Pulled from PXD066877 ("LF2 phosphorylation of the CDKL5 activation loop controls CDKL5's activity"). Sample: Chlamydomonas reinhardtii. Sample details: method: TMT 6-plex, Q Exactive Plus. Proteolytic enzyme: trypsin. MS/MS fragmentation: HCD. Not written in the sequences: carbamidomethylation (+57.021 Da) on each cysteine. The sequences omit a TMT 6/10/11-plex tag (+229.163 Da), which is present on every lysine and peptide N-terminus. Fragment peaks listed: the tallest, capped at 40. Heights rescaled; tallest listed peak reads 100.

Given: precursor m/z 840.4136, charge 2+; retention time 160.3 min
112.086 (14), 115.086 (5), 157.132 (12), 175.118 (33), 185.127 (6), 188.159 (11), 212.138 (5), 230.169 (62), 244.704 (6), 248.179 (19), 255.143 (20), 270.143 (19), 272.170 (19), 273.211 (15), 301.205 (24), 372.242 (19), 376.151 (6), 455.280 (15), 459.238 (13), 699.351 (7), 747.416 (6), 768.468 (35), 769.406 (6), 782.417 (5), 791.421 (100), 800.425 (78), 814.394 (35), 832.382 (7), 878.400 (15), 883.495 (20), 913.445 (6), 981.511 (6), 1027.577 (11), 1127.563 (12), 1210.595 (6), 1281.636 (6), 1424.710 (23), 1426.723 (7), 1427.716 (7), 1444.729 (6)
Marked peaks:
- 112.086: Imm-R-NH3
- 175.118: y1
- 230.169: cleaved tag
- 255.143: y2-NH3
- 272.170: y2
- 273.211: a1
- 301.205: b1
- 372.242: b2
- 455.280: b3-H3PO4
- 699.351: b5-H3PO4
- 768.468: y7
- 791.421: precursor-H3PO4++
- 883.495: y8
- 913.445: b7-H3PO4
- 1127.563: y10
- 1210.595: y11-H3PO4
- 1281.636: y12-H3PO4
Assignment: AAT[+79.9663]EDDVVAQVPR
Chance of being right: 0.99
Mods: phosphorylation on T3
Molecular formula: C65[13C]4H116N18[15N]O27P
Precursor error: -0.2 ppm
Explained intensity: 57%
Protein: Uncharacterized protein (CHLRE_03g153700v5, A0A2K3DVV8)
Location: 176-188
Organism: Chlamydomonas reinhardtii
Order not fixed by the main ion series: E4-D5, V7-V11